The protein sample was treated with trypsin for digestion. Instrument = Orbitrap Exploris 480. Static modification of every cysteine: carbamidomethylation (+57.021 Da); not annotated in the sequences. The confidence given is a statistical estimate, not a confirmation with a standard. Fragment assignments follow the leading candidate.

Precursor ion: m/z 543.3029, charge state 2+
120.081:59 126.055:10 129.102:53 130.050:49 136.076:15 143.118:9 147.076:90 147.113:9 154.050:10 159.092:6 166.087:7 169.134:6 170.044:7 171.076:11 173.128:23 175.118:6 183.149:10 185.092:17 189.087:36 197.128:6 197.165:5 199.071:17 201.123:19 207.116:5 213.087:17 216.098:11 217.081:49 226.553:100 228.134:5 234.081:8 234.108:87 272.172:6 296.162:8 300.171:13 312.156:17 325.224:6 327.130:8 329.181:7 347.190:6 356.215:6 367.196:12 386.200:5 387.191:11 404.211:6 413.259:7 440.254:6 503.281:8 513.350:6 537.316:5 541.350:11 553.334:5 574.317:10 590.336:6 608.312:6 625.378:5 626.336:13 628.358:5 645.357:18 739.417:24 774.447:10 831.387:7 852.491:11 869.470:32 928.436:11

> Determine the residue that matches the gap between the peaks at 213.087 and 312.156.
The step is 99.069; valine (V) has residue mass 99.068 and matches it.

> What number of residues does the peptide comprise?
It contains 9 residues.

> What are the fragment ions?
130.050 is y1-NH3, 147.076 is y1, 159.092 is immonium W, 185.092 is a2, 213.087 is b2, 216.098 is y2-H2O, 217.081 is y2-NH3, 234.108 is y2, 312.156 is b3, 325.224 is internal PVK, 329.181 is y3-H2O, 347.190 is y3, 440.254 is b4, 541.350 is internal KWLL, 608.312 is b5-H2O, 626.336 is b5, 628.358 is y5-H2O, 739.417 is b6, 774.447 is y6, 852.491 is b7

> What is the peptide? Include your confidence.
{"DPVKWLLSQ": "99%"}

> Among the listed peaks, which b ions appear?
b2, b3, b4, b5, b6 and b7.